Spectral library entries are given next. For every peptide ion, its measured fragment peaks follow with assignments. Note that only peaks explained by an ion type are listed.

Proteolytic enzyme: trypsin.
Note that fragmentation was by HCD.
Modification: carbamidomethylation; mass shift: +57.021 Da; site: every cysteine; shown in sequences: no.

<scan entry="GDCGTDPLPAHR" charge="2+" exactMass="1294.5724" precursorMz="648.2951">
<mz>963.504 906.478 816.312 805.432 690.405 639.295 606.182 593.355 562.272 480.269 473.143 463.241 434.134 383.216 333.087 319.107 312.178 306.156 305.090 276.064 218.060 175.119 173.056 159.077 158.093 133.043 131.081 112.087 110.072</mz>
<intensity>15 5 4 10 100 3 2 5 3 49 5 6 12 6 9 7 6 2 3 5 8 25 8 4 3 32 2 2 7</intensity>
<ion>"y(9)" "y(8)" "b(8)" "y(7)" "y(6)" "precursor-H2O^2+" "b(6)" "y(5)" "y(10)^2+" "y(4)" "b(5)-H2O" "y(4)-NH3" "int DCGT" "y(3)" "b(3)" "int CGT" "y(2)" "int PAH" "a(3)" "int DC" "int CG" "y(1)" "b(2)" "int GT" "y(1)-NH3" "imm(C(cam))" "int GT-CO" "imm(R-NH3)" "imm(H)"</ion>
</scan>
P(correct): 99%

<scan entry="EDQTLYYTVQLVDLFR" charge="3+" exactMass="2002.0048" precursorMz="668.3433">
<mz>1090.638 890.504 873.488 762.453 649.367 550.300 533.273 456.172 436.752 435.272 322.189 244.092 227.067 175.119</mz>
<intensity>22 100 36 82 85 63 18 48 26 63 18 25 24 29</intensity>
<ion>"y(9)" "y(7)" "y(7)-NH3" "y(6)" "y(5)" "y(4)" "y(4)-NH3" "b(4)-H2O" "y(7)-H2O^2+" "y(3)" "y(2)" "int DQ" "b(2)-H2O" "y(1)"</ion>
</scan>
P(correct): 99%